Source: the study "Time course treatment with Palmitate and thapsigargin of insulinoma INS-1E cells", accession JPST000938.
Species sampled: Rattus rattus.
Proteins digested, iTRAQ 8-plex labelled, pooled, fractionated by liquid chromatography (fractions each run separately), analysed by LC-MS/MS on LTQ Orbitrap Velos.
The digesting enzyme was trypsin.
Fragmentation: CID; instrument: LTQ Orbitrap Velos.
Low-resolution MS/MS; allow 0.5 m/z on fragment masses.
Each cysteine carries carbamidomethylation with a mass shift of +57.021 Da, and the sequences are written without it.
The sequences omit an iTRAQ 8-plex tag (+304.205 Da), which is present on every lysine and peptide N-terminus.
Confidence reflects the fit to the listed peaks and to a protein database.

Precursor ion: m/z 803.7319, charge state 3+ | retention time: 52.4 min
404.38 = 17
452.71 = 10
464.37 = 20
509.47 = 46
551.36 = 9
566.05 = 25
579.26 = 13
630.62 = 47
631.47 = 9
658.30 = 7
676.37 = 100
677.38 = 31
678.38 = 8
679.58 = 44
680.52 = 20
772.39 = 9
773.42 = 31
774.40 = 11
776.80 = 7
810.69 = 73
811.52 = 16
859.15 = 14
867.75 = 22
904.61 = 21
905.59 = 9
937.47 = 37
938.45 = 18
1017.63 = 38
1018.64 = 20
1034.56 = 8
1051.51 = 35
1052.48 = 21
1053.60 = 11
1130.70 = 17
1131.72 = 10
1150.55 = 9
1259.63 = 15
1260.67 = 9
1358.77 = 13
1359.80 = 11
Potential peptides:
1. VM(+15.99)QPQILEVNFNPDCER (almost certain, 99%)
Formula: C96[13C]7H165N28[15N]O33S2 | Calculated monoisotopic mass: 2408.1771 Da | Precursor error: -1.3 ppm | Backbone bonds with an ion: 13 of 16 | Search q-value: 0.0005 | Neutral mass: 2408.174 Da
Assigned peaks: 404.38: b1, 464.37: y3, 509.47: b6^2, 551.36: b2, 566.05: b7^2, 579.26: y4, 630.62: b8^2, 658.30: y5-H2O, 676.37: y5, 677.38: y5 iso1, 679.58: b3, 680.52: b3 iso1, 772.39: y6-H2O, 810.69: b11^2, 867.75: b12^2, 904.61: b5, 905.59: b5 iso1, 937.47: y7, 938.45: y7 iso1, 1017.63: b6, 1018.64: b6 iso1, 1051.51: y8, 1052.48: y8 iso1, 1130.70: b7, 1131.72: b7 iso1, 1150.55: y9, 1259.63: b8, 1260.67: b8 iso1, 1358.77: b9, 1359.80: b9 iso1